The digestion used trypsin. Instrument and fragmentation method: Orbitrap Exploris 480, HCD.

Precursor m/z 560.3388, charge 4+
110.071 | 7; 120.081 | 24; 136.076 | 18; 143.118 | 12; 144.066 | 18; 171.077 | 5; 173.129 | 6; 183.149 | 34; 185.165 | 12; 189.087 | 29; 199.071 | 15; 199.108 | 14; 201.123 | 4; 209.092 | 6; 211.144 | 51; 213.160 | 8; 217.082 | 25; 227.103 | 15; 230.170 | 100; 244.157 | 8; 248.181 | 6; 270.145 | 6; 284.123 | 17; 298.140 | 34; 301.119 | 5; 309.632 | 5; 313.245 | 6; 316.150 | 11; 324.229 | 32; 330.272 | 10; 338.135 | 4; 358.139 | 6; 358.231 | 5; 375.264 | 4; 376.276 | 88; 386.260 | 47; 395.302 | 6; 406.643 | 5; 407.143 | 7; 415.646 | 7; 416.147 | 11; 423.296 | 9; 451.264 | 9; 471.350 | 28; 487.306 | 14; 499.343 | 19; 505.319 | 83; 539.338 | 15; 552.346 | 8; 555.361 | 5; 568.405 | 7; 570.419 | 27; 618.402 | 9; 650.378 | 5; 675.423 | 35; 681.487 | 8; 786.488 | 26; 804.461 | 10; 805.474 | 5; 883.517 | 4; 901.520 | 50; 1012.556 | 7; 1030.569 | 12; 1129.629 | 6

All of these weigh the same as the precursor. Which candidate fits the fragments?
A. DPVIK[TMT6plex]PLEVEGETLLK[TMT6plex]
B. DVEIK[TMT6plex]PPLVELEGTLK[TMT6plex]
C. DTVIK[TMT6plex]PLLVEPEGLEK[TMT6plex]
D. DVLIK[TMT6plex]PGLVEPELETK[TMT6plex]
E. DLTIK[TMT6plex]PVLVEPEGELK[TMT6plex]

Candidate C. b and y ions matched in the spectrum: 1 for A, 2 for B, 13 for C, 2 for D and 9 for E.

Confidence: firm
Annotation:
whole tag	230.17
y1	376.28
y2	505.32
int PL	211.14
y6	901.52
y4	675.42
int PL-CO	183.15
b3-H2O	298.14
int PLL	324.23
a2	189.09
int IK[TMT6plex]	471.35
int VIK[TMT6plex]	570.42
b5	786.49
b2	217.08
int PEG	284.12
int EP	227.10
b2-H2O	199.07
y2-H2O	487.31
int EP-CO	199.11
y7	1030.57
int VI-CO	185.17
b3	316.15
y5	804.46
y3	618.40
int PLLV	423.30
y6++	451.26
y2-H2O++	244.16
int VI	213.16
int IK[TMT6plex]PL	681.49
int IK[TMT6plex]P	568.41
y7-H2O	1012.56
int EP-H2O	209.09
int TV-CO	173.13
y8	1129.63
b8++	555.36
int TV	201.12
y6-H2O	883.52